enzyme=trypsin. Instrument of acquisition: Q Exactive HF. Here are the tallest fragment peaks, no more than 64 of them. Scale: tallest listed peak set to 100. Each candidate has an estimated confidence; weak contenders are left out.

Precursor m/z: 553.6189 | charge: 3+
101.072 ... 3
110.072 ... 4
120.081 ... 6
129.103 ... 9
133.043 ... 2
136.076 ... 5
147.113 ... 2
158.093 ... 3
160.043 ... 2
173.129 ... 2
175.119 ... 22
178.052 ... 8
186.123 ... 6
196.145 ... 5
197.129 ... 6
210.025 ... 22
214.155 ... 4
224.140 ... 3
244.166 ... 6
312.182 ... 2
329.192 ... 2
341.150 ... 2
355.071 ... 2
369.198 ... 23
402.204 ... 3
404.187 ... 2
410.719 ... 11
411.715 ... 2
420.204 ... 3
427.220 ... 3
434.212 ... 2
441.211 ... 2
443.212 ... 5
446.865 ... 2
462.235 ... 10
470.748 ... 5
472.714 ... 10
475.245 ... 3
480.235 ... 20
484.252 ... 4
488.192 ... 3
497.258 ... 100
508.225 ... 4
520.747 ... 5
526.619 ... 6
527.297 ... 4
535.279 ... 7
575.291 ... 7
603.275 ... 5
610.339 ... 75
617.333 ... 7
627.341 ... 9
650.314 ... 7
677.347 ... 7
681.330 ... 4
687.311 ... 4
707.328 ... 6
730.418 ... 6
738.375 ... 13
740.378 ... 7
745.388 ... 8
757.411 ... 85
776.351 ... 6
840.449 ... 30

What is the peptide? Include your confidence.
QLKEQQM[Oxidation]FIQGHR
Confidence in the match: almost certain
Runners-up: none in contention

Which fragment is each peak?
175.119 is y1, 312.182 is y2, 369.198 is y3, 497.258 is y4, 610.339 is y5, 757.411 is y6, 627.341 is b5, 158.093 is y1-NH3, 480.235 is y4-NH3, 740.378 is y6-NH3, 840.449 is y7-CH4SO, 224.140 is b2-H2O, 738.375 is b6-NH3, 443.212 is b7-NH3++, 101.072 is a1, 214.155 is a2, 110.072 is imm H, 120.081 is imm F

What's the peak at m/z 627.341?
m/z 627.341 corresponds to b5, i.e. the first 5 residues (QLKEQ), charge 1+.

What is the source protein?
Translocon Sec61/SecY plug domain-containing protein (CHLRE_03g171350v5, A8IEL6), residues 394 to 406.

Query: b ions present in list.
b5.

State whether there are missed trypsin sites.
1 (after K3).